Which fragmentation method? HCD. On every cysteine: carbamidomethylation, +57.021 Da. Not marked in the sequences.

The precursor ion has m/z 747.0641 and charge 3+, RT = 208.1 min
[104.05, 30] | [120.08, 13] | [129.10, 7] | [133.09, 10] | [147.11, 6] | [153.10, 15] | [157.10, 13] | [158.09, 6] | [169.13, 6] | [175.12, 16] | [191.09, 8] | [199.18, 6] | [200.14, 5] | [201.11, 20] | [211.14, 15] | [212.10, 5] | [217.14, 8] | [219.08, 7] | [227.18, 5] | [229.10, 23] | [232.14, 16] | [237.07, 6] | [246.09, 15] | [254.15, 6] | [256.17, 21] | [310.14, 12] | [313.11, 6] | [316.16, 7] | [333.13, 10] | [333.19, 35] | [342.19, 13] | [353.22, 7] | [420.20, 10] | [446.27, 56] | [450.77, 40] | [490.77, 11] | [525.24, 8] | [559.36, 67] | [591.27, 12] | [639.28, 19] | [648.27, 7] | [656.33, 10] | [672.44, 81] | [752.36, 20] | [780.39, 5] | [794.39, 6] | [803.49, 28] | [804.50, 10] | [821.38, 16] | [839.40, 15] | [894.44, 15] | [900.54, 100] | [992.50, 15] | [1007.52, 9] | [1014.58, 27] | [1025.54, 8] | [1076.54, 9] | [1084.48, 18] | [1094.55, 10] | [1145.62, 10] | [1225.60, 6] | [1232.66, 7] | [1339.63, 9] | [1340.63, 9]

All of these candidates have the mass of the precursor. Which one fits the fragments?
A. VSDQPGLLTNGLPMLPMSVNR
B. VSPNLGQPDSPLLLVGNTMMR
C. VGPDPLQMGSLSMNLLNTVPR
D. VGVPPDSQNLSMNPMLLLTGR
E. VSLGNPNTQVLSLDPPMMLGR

Option D: VGVPPDSQNLSMNPMLLLTGR.

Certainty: secure
Peak labels: 900.54 -> y8; 672.44 -> y6; 559.36 -> y5; 446.27 -> y4; 450.77 -> y8++; 333.19 -> y3; 104.05 -> immonium M; 803.49 -> y7; 1014.58 -> y9; 229.10 -> PM internal; 256.17 -> b3; 201.11 -> PM-CO internal; 639.28 -> PPDSQN internal; 232.14 -> y2; 175.12 -> y1; 894.44 -> b9; 246.09 -> MN internal; 992.50 -> y18++; 342.19 -> PML internal; 157.10 -> b2; 310.14 -> PPD internal; 1145.62 -> y10; 333.13 -> SMN internal; 1094.55 -> b11; 1007.52 -> b10; 1076.54 -> b11-H2O; 1340.63 -> b13 13C; 1339.63 -> b13; 191.09 -> SM-CO internal; 525.24 -> PPDSQ internal; 353.22 -> b4; 1232.66 -> y11; 129.10 -> a2; 219.08 -> SM internal; 316.16 -> y3-NH3; 199.18 -> LL-CO internal; 1225.60 -> b12; 254.15 -> GVP internal; 158.09 -> y1-NH3; 212.10 -> NP internal; 780.39 -> b8; 227.18 -> LL internal